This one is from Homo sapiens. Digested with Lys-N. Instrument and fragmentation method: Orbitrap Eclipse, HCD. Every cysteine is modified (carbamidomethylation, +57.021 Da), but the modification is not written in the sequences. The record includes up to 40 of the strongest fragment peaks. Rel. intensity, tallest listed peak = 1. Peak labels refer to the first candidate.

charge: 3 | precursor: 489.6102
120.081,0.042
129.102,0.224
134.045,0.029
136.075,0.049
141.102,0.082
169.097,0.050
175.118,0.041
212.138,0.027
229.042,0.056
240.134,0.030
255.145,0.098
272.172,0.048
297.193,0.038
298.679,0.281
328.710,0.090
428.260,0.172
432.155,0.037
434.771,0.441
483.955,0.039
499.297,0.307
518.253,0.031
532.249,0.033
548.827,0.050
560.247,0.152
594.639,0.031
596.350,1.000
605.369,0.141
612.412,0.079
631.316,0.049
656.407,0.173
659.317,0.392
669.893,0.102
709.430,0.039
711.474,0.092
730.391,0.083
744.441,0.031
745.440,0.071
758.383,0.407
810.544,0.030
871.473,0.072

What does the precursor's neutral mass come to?
By the relation M = (m/z − 1.00728) × 3, M is 1465.809 Da.

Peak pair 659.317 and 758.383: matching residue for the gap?
They sit 99.066 apart, and that matches valine (V) (residue mass 99.068).

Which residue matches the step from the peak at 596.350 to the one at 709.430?
For a gap of 113.080, the match is leucine or isoleucine (L/I), with residue mass 113.084.

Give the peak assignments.
y1 (175.12); y2 (272.17); y4 (428.26); y5 (499.30); y6 (596.35); y6++ (298.68); y7 (709.43); b5 (560.25); b6 (659.32); b7 (758.38); b8 (871.47); y2-NH3 (255.15); b2-NH3 (169.10); a7 (730.39); internal-GCDV (432.16)

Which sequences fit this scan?
KGCDVVVIPAGVPR
ID confidence: 99%

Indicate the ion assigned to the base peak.
The ion observed at m/z 596.350 is y6. It represents the last 6 residues (PAGVPR), charge 1+.

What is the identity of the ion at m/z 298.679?
The peak at m/z 298.679 belongs to y6++, i.e. the last 6 residues (PAGVPR), charge 2+.

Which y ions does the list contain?
y1, y2, y4, y5, y6 and y7.

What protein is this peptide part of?
Malate dehydrogenase, mitochondrial (MDH2, P40926), residues 91 to 104.